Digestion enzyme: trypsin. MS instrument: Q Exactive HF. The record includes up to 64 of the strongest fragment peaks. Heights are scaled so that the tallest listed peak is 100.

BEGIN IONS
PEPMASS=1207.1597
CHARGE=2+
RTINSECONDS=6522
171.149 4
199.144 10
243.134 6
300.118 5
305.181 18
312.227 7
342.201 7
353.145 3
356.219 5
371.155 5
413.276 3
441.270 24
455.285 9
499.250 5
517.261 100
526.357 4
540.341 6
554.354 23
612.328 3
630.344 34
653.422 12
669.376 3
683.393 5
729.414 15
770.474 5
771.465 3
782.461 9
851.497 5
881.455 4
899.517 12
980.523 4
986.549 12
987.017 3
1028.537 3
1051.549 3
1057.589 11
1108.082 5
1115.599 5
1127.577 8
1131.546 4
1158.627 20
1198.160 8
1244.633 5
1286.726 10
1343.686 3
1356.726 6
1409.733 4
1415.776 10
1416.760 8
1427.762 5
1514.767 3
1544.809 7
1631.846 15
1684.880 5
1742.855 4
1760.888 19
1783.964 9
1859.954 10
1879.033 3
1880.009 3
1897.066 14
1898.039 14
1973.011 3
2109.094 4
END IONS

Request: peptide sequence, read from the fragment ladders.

Precursor (2+) at m/z 1207.1597: neutral mass 2412.305 Da.

The y-ion series, read from the C-terminus, with a start of 19.018 (water plus a proton):
y 305.181: +286.163 = a gap (residues unknown)
y 517.261: +212.080 = a gap that could be D + P
y 630.344: +113.083 = L/I
y 729.414: +99.070 = V
y 899.517: +170.103 = a gap that could be A + V, or G + L/I
y 986.549: +87.032 = S
y 1057.589: +71.040 = A
y 1158.627: +101.038 = T
y 1286.726: +128.099 = K
y 1415.776: +129.050 = E
y 1544.809: +129.033 = E
y 1631.846: +87.037 = S
y 1760.888: +129.042 = E
y 1859.954: +99.066 = V
Last y ion to whole peptide (MH+): 553.36 = a gap (residues unknown)

b-ion ladder, read starting at the N-terminus, from a single proton (1.007):
b2 199.144: +198.137 = a mass that would fit V + V
b3 312.227: +113.083 = L/I
b4 441.270: +129.043 = E
b5 554.354: +113.084 = L/I
b6 653.422: +99.068 = V
b7 782.461: +129.039 = E
b 1127.577: +345.116 = a gap (residues unknown)
b 1356.726: +229.149 = a gap that could be K + T
b 1427.762: +71.036 = A
b 1684.880: +257.118 = a gap that could be A + W, or E + K, or E + Q
b 1783.964: +99.084 = V
b 1897.066: +113.102 = L/I

Reading, N- to C-terminus: [198.137 Da]LELVESEEKTAS[170.103 Da]VL[212.080 Da][286.163 Da] (unresolved stretches are given as masses). Any L could be I.

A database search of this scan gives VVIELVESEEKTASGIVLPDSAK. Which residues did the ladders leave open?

- VV: calculated 198.137, observed 198.137
- GI: calculated 170.106, observed 170.103
- PD: calculated 212.080, observed 212.080
- SAK: calculated 286.164, observed 286.163
Peptide mass: 2412.300 Da (calculated).

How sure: 99%
Fragment ions: [(171.149, "a2"), (199.144, "b2"), (243.134, "int(IE)"), (300.118, "int(PDS)"), (305.181, "y3"), (312.227, "b3"), (342.201, "int(VIE)"), (356.219, "int(IEL)"), (371.155, "int(PDSA)"), (413.276, "a4"), (441.270, "b4"), (455.285, "int(VIEL)"), (499.250, "y5-H2O"), (517.261, "y5"), (526.357, "a5"), (554.354, "b5"), (612.328, "y6-H2O"), (630.344, "y6"), (653.422, "b6"), (729.414, "y7"), (782.461, "b7"), (851.497, "b8-H2O"), (899.517, "y9"), (980.523, "b9-H2O"), (986.549, "y10"), (987.017, "y19++"), (1051.549, "y20++"), (1057.589, "y11"), (1108.082, "y21++"), (1127.577, "b10"), (1158.627, "y12"), (1198.160, "parent-H2O++"), (1286.726, "y13"), (1356.726, "b12"), (1409.733, "b13-H2O"), (1415.776, "y14"), (1427.762, "b13"), (1544.809, "y15"), (1631.846, "y16"), (1684.880, "b16"), (1742.855, "y17-H2O"), (1760.888, "y17"), (1783.964, "b17"), (1859.954, "y18"), (1879.033, "b18-H2O"), (1880.009, "b18-NH3"), (1897.066, "b18"), (1973.011, "y19")]